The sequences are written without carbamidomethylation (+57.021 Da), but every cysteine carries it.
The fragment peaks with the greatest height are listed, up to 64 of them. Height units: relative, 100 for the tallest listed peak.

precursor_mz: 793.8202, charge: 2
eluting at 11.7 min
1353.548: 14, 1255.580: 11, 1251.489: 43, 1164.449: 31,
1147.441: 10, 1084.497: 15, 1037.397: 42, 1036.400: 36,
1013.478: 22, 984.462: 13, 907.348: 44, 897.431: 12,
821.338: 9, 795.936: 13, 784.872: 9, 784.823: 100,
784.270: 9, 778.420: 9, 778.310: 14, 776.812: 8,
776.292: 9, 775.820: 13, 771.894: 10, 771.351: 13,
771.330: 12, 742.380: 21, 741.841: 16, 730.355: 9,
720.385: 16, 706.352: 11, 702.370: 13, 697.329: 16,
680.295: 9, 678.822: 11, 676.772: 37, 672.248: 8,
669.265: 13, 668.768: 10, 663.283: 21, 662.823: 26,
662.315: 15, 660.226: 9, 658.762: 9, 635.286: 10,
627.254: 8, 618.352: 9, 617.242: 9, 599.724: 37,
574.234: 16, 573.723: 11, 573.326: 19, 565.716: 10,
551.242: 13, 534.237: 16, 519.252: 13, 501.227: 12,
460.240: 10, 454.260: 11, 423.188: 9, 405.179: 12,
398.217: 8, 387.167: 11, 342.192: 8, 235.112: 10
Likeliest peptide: YATSQEEDEEQ(+0.98)EK, probability 95%
Mods: deamidation on Q11
Elemental formula: C64H95N15O32
Mass error: -0.6 ppm
Explained intensity: 44%
Bond coverage: 8 of 12
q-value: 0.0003
Fragment ions: 784.82 is p-H2O++, 907.35 is y7, 1251.49 is y10, 1037.40 is y8 isotope, 676.77 is y11++, 1036.40 is y8, 1164.45 is y9, 663.28 is y5, 534.24 is y4, 778.31 is y6, 551.24 is b5, 405.18 is b4-H2O, 573.72 is y9-H2O++, 235.11 is b2, 1147.44 is y9-NH3, 680.30 is b6, 617.24 is y10-H2O++, 423.19 is b4

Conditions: Source species: Adineta vaga. Recorded for this sample: material: whole animal soluble protein extract. Peptides were produced with trypsin as the protease. Instrument for these spectra: timsTOF Pro.